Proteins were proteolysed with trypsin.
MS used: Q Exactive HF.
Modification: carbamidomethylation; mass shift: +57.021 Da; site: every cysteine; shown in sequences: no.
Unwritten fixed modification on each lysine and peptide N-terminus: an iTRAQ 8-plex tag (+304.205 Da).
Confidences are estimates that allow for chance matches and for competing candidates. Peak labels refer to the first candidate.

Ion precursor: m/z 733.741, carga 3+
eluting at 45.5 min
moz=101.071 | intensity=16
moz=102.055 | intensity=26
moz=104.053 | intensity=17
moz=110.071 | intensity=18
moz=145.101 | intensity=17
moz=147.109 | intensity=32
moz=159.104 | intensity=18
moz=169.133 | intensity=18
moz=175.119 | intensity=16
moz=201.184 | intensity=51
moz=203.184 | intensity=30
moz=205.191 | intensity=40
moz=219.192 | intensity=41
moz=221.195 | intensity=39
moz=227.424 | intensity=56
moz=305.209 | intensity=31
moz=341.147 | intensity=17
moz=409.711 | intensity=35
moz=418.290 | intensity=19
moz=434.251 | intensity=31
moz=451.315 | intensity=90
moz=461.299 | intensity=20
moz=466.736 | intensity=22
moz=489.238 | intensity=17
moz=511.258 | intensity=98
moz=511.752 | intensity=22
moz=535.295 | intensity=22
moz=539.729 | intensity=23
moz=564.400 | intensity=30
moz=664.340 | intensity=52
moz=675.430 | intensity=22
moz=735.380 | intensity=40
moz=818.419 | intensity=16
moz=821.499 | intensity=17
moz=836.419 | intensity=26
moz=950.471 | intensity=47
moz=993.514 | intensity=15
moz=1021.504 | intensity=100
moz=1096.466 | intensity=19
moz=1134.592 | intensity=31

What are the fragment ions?
451.315 -> y1 +K, 564.400 -> y2 +I, 821.499 -> y4 +EQ, 434.251 -> b1 +E, 535.295 -> b2 +T, 664.340 -> b3 +E, 735.380 -> b4 +A, 836.419 -> b5 +T, 950.471 -> b6 +N, 1021.504 -> b7 +A, 1134.592 -> b8 +I, 675.430 -> y3-NH3, 818.419 -> b5-H2O, 993.514 -> a7, 101.071 -> immonium Q, 102.055 -> immonium E, 104.053 -> immonium M, 305.209 -> tag ion

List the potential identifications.
ETEATNAILMEQIK [99%]

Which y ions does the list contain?
y1, y2 and y4.

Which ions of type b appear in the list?
b1, b2, b3, b4, b5, b6, b7 and b8.

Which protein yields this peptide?
GRIP and coiled-coil domain containing 2 (GCC2, A0A452DVI7), residues 1582 to 1595; the same sequence is also encoded elsewhere (other genes: 1).